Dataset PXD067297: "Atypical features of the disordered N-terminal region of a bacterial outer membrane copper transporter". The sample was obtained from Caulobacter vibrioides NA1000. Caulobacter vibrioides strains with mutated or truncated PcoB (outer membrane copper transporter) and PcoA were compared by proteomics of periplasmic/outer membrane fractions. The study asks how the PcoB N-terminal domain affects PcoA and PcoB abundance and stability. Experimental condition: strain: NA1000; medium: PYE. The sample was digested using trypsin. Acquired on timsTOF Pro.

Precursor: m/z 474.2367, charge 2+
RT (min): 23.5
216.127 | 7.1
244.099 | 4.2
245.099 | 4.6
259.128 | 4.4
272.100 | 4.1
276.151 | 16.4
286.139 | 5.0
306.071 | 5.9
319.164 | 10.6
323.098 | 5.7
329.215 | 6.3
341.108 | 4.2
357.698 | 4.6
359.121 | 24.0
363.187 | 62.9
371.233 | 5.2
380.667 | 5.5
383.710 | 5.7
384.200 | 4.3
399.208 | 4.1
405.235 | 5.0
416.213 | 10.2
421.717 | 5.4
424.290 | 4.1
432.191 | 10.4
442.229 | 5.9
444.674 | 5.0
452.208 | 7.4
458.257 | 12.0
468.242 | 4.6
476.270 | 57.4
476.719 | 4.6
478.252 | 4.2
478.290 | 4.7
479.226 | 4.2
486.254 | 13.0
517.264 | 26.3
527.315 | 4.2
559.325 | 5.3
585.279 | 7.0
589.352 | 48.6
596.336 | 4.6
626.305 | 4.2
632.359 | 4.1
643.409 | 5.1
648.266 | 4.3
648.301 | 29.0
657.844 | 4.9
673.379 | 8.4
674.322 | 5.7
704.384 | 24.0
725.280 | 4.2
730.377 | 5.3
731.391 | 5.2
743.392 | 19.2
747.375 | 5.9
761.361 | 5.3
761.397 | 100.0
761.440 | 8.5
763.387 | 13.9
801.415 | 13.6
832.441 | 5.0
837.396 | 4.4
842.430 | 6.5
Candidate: DAGDILSKE (75%); DAGDLLSKE (25%)
The sequence fits with Ile and with Leu.
Peak annotations (first sequence): y2-NH3 = 259.128, y2 = 276.151, int(GDI) = 286.139, int(LSK) = 329.215, b4-H2O = 341.108, b4 = 359.121, y3 = 363.187, y4-H2O = 458.257, y4 = 476.270, b6 = 585.279, y5 = 589.352, y6 = 704.384, y7-H2O = 743.392, y7 = 761.397, y8 = 832.441